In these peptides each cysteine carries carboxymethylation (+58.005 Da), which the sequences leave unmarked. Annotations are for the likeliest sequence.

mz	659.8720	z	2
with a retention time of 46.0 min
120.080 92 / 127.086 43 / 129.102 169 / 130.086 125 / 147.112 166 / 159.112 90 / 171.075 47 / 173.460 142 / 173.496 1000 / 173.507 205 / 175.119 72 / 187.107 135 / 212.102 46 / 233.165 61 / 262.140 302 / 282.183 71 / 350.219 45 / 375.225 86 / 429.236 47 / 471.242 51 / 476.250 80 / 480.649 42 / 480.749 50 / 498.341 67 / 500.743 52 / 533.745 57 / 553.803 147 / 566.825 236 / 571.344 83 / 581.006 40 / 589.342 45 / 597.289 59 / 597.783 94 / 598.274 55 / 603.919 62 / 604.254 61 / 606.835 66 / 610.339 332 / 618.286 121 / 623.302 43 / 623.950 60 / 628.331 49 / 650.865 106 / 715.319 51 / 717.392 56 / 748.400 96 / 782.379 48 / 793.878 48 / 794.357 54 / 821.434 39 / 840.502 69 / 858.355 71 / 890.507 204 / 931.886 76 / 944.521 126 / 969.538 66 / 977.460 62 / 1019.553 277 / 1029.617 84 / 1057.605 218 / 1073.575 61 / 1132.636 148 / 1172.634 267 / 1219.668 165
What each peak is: 610.339: y10 2+, 262.140: y2, 1019.553: y8, 1172.634: b10, 566.825: y9 2+, 1057.605: b9, 890.507: y7, 129.102: y1-H2O, 147.112: y1, 1219.668: y10, 1132.636: y9, 187.107: b2, 944.521: b8, 130.086: y1-NH3, 650.865: p-H2O 2+, 748.400: b6, 159.112: a2, 375.225: y3, 1029.617: a9, 571.344: y5, 282.183: b3-H2O, 429.236: b4
Proposed sequence: VSLEYRPVIDK (high)
Modifications: none | Formula: C60H99N15O18 | Calculated monoisotopic mass: 1317.7293 Da | Bonds covered: 8 of 10 | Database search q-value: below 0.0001

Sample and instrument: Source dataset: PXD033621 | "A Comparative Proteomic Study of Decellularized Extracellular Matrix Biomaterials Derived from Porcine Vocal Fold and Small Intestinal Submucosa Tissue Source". Sample from Sus scrofa. Sample conditions: material: vocal fold; treatment: decellularized. The peptides come from proteins digested with trypsin. Acquired on Orbitrap Fusion.